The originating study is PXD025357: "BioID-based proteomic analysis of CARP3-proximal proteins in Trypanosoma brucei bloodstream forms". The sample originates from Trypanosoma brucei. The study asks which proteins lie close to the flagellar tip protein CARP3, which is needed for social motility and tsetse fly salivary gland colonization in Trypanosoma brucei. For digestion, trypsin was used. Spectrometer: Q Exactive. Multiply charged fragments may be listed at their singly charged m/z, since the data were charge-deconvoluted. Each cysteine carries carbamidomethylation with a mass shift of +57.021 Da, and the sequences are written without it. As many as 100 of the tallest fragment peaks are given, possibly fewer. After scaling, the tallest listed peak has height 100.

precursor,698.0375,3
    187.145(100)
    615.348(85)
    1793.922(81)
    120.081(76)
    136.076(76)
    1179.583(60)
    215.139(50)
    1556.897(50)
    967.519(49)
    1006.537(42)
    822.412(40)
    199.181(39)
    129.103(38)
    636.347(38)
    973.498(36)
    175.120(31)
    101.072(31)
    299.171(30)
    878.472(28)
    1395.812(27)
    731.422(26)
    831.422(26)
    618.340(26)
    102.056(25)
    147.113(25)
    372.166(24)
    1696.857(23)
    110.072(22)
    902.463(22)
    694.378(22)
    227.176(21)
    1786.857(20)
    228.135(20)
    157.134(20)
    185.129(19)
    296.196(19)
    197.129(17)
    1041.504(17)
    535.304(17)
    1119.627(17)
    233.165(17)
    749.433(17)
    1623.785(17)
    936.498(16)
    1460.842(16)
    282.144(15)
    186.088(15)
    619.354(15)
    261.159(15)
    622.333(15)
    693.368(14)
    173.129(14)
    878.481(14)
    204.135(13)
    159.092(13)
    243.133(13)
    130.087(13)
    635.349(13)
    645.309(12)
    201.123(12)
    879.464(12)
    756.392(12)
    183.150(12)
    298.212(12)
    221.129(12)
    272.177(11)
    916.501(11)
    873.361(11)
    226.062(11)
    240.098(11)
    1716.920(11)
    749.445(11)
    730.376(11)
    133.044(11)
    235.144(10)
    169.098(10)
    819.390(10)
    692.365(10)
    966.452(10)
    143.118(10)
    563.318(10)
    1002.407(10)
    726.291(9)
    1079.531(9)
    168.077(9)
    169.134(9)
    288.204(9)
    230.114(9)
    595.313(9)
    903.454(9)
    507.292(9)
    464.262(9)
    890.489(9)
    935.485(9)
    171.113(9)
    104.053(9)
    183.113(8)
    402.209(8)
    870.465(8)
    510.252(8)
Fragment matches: 101.072 -> immonium Q, 102.056 -> immonium E, 110.072 -> immonium H, 129.103 -> y1-H2O, 130.087 -> y1-NH3, 147.113 -> y1, 261.159 -> y2, 299.171 -> y6-H2O++, 464.262 -> b5, 535.304 -> b6, 615.348 -> y6, 618.340 -> b7-H2O, 636.347 -> b7, 692.365 -> parent-NH3+++, 730.376 -> y7, 731.422 -> b8-H2O, 749.433 -> b8, 831.422 -> y8, 878.472 -> b9, 879.464 -> b18-NH3++, 902.463 -> y9, 973.498 -> y10, 1006.537 -> b10, 1119.627 -> b11
Proposed peptide: HAAALATLEQLAATDPSLGNK, 99%
PTMs: none; Theoretical neutral mass: 2091.0960 Da; Mass error: -2.6 ppm; Bond coverage: 13 of 20; From protein: Signal recognition particle subunit SRP72 (Tb10.61.0850, Q387W1); Residues: 55-75; Observed mass: 2091.091 Da; Order taken from the database: H1-L5, P16-G19